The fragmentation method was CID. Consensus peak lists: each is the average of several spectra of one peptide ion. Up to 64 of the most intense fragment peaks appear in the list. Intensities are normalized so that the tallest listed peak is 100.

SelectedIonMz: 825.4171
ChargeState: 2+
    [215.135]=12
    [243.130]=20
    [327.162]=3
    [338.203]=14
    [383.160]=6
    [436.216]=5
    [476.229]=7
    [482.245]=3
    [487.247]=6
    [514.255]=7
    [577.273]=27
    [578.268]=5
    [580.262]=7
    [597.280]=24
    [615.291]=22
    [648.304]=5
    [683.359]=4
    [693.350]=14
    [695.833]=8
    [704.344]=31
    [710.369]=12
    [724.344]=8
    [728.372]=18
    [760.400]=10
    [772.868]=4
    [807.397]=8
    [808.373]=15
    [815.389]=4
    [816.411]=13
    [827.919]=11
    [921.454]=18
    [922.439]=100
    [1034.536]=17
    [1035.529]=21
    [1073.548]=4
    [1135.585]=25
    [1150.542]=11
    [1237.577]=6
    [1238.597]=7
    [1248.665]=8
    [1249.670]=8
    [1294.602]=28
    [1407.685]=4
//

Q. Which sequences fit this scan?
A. EILGSDLPTFTAEEK 99%

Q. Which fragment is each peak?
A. 215.135 is a2, 243.130 is b2, 338.203 is b3-H2O, 476.229 is y4, 577.273 is y5, 578.268 is y5 13C, 597.280 is b6-H2O, 615.291 is b6, 695.833 is y13-NH3^2+, 704.344 is y13^2+, 710.369 is b7-H2O, 724.344 is y6, 728.372 is b7, 808.373 is y7-NH3, 816.411 is parent-H2O^2+, 922.439 is y8, 1035.529 is y9, 1073.548 is b10, 1150.542 is y10, 1237.577 is y11, 1238.597 is y11 13C, 1294.602 is y12, 1407.685 is y13

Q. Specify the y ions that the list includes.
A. y4, y5, y6, y8, y9, y10, y11, y12 and y13.

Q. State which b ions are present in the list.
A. b2, b6, b7 and b10.